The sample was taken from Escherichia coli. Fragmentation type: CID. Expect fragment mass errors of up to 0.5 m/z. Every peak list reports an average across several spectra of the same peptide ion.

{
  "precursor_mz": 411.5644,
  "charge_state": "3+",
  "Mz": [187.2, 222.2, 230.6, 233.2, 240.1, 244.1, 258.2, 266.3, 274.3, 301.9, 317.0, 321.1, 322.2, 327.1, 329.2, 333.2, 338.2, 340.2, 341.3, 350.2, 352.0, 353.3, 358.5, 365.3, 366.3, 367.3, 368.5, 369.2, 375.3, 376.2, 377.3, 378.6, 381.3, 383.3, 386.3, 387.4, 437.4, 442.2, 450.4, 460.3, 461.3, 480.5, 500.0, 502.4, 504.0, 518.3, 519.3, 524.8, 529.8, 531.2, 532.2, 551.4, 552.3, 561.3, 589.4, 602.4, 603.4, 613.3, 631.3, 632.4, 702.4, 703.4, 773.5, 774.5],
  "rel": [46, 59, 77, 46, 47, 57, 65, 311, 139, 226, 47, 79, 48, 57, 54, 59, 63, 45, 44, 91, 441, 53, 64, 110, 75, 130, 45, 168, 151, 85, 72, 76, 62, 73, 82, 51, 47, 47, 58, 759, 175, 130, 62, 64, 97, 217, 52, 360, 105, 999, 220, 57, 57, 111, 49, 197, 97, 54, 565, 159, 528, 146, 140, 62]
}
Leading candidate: LAFGELAAWVR
Reliability: almost certain, 99%
Modifications: none | Matched intensity: 67% | Bonds covered: 7 of 10 | Order taken from the database: L1-A2, F3-E5
What each peak is: y2+ = 274.3; y3+ = 460.3; y4+ = 531.2; y4++ = 266.3; y5+ = 602.4; y5++ = 301.9; y9++ = 524.8; b5+ = 518.3; b6+ = 631.3; b7+ = 702.4; b7++ = 352.0; b8+ = 773.5; b9++ = 480.5; b10++ = 529.8; y3+ M+1 = 461.3; b5+ M+1 = 519.3; y4+ M+1 = 532.2; y5+ M+1 = 603.4; b6+ M+1 = 632.4; b7+ M+1 = 703.4; b8+ M+1 = 774.5